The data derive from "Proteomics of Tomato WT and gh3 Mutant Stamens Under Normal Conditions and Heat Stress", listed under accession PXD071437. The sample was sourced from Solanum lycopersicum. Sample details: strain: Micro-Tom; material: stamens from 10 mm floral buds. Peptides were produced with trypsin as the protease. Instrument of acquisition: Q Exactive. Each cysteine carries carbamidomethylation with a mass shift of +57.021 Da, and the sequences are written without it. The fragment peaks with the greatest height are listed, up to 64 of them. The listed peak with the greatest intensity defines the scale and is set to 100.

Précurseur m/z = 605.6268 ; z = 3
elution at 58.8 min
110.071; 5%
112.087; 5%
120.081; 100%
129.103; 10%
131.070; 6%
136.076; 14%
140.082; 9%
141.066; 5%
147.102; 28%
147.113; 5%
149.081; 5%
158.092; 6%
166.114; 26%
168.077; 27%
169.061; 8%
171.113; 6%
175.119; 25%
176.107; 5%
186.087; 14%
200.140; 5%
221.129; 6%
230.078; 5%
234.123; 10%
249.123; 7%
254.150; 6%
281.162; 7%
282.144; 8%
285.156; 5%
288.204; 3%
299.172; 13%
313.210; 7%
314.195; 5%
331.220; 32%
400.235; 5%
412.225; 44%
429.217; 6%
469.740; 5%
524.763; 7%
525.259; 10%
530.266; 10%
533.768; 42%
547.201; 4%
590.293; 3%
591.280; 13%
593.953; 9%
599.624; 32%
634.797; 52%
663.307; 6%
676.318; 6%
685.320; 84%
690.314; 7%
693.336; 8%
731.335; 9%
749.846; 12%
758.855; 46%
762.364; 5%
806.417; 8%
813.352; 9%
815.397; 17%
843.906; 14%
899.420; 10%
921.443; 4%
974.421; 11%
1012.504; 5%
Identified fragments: {"Imm-R-NH3": 112.087, "Imm-F": 120.081, "Imm-Y": 136.076, "a2": 158.092, "y2^2": 166.114, "b2-H2O": 168.077, "b2-NH3": 169.061, "internal GL": 171.113, "y1": 175.119, "b2": 186.087, "internal FT-CO": 221.129, "internal FT": 249.123, "b3-H2O": 281.162, "b3-NH3": 282.144, "b3": 299.172, "y2-H2O": 313.210, "y2-NH3": 314.195, "y2": 331.220, "y6^2": 412.225, "b4-NH3": 429.217, "y7^2": 469.740, "y8-H2O^2": 524.763, "y8-NH3^2": 525.259, "b5-NH3": 530.266, "y8^2": 533.768, "y9^2": 591.280, "prec-H2O^3": 599.624, "y10^2": 634.797, "y11-H2O^2": 676.318, "y11^2": 685.320, "y5-NH3": 693.336, "b7-H2O": 731.335, "y12-H2O^2": 749.846, "y12^2": 758.855, "y6-NH3": 806.417, "y13^2": 815.397, "y14^2": 843.906, "y7-NH3": 921.443, "b9-H2O": 974.421}
Best match: QGLFTSDQDLYTDRR, probability 99%
Precursor mass error: -0.5 ppm
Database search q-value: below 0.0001
Protein: peroxidase (A0A3Q7G7T0)
Protein's organism: Solanum lycopersicum
Precursor neutral mass: 1813.859 Da